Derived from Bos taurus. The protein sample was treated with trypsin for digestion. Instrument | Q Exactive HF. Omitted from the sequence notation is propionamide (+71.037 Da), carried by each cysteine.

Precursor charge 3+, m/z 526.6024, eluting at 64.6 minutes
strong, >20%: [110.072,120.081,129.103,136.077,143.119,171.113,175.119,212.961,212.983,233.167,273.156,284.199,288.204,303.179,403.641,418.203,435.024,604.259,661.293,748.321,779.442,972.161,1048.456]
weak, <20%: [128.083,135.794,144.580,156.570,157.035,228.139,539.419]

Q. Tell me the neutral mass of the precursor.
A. It is 1576.785 Da, since (m/z − 1.00728) × 3 gives that value.

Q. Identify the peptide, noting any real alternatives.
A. GILFVGSGVSGGEDGAR - 99%

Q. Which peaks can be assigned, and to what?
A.
748.321 y8+
120.081 imm. F
143.119 a2+
661.293 y7+
303.179 y3+
418.203 y4+
171.113 b2+
175.119 y1+
284.199 b3+
604.259 y6+
1048.456 y12+

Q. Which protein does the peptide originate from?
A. 6-phosphogluconate dehydrogenase, decarboxylating (PGD, A0A3S5ZPM3), residues 196 to 212.

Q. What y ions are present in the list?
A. y1, y3, y4, y6, y7, y8 and y12.

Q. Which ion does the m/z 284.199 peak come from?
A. Ion: b3+. m/z: 284.199. Corresponds to the first 3 residues (GIL), charge 1+.